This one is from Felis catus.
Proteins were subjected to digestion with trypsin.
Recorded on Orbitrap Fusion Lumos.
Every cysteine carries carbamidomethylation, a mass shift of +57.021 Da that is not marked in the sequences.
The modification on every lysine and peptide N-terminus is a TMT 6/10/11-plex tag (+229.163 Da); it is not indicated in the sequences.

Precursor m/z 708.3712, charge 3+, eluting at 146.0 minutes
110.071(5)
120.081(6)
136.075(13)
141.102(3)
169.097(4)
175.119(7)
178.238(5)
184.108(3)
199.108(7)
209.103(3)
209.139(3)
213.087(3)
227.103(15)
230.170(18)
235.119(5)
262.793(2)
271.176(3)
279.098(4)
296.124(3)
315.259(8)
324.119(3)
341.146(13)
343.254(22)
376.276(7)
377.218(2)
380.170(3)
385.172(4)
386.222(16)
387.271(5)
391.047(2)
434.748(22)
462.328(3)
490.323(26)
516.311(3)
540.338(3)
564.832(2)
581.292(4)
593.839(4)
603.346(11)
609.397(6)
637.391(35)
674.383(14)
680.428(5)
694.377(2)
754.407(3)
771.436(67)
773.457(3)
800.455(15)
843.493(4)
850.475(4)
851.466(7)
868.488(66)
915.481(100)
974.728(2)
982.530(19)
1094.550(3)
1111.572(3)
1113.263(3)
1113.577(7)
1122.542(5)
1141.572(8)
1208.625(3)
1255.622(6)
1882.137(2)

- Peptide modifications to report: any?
  Modifications to report: none.

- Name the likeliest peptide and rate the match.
  1) IFFYDPENPPASEVIR (prob. 0.99)

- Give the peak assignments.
  915.481: b5
771.436: y7
868.488: y8
637.391: b3
490.323: b2
343.254: b1
434.748: y8^2+
982.530: y9
230.170: tag ion
386.222: y7^2+
227.103: int(PE)
800.455: b4
674.383: y6
341.146: int(PEN)
136.075: Imm-Y
603.346: y5
315.259: a1
1141.572: b7
175.119: y1
1113.577: a7
851.466: y8-17
199.108: int(PE-28)
1255.622: b8
609.397: a3
120.081: Imm-F
387.271: y3
279.098: int(YD)
581.292: int(PPASEV)
850.475: y8-18
169.097: int(PA)
385.172: int(PASE)
271.176: y2-17
213.087: int(DP)
1111.572: y10
516.311: y4
462.328: a2
1094.550: y10-17
1208.625: y11
141.102: int(PA-28)
754.407: y7-17
377.218: y7-18^2+